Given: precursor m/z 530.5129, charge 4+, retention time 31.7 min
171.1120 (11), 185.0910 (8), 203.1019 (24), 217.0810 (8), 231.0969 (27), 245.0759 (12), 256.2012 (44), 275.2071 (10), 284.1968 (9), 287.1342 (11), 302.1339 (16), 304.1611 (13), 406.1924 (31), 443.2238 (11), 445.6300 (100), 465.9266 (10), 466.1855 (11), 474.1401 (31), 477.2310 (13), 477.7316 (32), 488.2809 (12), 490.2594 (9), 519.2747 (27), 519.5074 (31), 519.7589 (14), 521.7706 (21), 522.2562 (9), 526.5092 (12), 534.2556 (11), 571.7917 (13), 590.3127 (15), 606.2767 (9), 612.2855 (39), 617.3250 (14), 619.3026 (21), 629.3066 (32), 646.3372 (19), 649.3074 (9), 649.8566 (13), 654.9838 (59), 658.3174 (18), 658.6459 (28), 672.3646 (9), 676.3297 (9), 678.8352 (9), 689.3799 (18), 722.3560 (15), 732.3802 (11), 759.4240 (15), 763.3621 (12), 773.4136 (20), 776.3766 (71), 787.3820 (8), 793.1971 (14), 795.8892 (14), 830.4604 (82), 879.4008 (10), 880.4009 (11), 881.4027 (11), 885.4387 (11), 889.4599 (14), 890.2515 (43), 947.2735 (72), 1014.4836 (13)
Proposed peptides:
1. (cam)-VKDEFSVDKEASAHISGDK (confidence 30%)
2. VK(cam)DEFSVDKEASAHISGDK (confidence 20%)
3. VKDE(cam)FSVDKEASAHISGDK (confidence 15%)
4. VKD(cam)EFSVDKEASAHISGDK (confidence 15%)
Assignments, assuming the first:
406.1924  y4
519.2747  y5
885.4387  y9
443.2238  y9^2
1014.4836  y10
571.7917  y11^2
629.3066  y12^2
678.8352  y13^2
722.3560  y14^2
795.8892  y15^2
612.2855  y17^3
654.9838  y18^3
676.3297  b5
763.3621  b6
534.2556  b14^3
658.3174  b18^3
302.1339  y3-NH3
787.3820  y15-NH3^2
658.6459  b18^3+i

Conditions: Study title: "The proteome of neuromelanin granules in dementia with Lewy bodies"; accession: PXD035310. Species: Homo sapiens. Exploratory study of the proteome of neuromelanin granules and the surrounding substantia nigra tissue, isolated by laser microdissection from post-mortem brains of dementia with Lewy bodies cases and healthy controls. Global label-free data-dependent proteomics was validated by targeted parallel reaction monitoring. Digestion was done with trypsin. Fragmentation: HCD; instrument: Orbitrap Fusion Lumos.